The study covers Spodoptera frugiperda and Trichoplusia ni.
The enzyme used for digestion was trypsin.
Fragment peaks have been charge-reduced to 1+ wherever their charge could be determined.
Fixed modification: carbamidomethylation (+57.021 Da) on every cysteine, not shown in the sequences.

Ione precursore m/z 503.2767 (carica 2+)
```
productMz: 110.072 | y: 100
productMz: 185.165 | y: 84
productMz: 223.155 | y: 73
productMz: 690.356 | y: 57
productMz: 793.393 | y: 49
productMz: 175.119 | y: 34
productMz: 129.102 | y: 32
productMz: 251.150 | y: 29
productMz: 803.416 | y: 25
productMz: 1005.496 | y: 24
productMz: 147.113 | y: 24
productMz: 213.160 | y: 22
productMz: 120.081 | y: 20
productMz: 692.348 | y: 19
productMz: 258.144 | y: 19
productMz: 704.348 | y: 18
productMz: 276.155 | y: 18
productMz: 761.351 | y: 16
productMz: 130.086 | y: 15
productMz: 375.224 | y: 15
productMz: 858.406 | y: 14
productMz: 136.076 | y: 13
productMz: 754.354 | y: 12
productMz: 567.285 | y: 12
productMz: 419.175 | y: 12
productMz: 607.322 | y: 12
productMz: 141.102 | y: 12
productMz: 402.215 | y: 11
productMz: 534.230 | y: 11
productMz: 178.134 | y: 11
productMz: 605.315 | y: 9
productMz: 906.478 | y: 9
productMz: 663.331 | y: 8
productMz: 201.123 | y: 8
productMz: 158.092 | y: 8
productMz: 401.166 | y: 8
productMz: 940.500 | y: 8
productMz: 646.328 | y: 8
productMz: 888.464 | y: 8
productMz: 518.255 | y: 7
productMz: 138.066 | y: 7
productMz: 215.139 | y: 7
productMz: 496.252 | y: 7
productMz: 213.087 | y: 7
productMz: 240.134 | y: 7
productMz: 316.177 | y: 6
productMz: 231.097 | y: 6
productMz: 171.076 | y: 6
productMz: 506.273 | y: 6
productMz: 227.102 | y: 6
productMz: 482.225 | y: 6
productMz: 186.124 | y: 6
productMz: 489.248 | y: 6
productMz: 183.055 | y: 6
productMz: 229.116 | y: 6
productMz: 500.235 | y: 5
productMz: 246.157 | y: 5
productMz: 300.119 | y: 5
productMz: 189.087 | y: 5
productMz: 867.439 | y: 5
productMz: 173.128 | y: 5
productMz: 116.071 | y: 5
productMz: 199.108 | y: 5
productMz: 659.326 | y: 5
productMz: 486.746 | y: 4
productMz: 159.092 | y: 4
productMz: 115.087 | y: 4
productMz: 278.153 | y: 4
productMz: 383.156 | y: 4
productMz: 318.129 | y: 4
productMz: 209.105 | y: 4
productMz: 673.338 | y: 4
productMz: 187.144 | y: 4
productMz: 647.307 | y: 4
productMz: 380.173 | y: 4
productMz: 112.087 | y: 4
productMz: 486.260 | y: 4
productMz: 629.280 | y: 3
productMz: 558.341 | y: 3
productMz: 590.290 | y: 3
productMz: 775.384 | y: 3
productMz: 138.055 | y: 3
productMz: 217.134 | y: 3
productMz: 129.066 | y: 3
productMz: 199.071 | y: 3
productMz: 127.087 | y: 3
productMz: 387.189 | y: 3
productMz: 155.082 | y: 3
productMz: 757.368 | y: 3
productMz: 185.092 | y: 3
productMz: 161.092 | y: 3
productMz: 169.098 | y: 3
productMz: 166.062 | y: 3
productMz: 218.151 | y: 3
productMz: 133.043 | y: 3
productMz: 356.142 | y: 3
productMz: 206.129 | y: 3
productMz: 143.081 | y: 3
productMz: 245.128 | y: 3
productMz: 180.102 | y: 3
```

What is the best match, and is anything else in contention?
VLTSTEVEK
Est. probability: 99%
Next best: none close

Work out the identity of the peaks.
| m/z | ion |
|---|---|
| 129.102 | y1-H2O |
| 130.086 | y1-NH3 |
| 147.113 | y1 |
| 185.165 | a2 |
| 213.160 | b2 |
| 258.144 | y2-H2O |
| 276.155 | y2 |
| 300.119 | int. STE-H2O |
| 318.129 | int. STE |
| 375.224 | y3 |
| 419.175 | int. TSTE |
| 486.260 | y4-H2O |
| 605.315 | y5 |
| 692.348 | y6 |
| 775.384 | y7-H2O |
| 793.393 | y7 |
| 888.464 | y8-H2O |
| 906.478 | y8 |

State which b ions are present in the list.
b2.

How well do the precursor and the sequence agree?
The theoretical m/z is 503.2768, which gives an error of -0.1 ppm.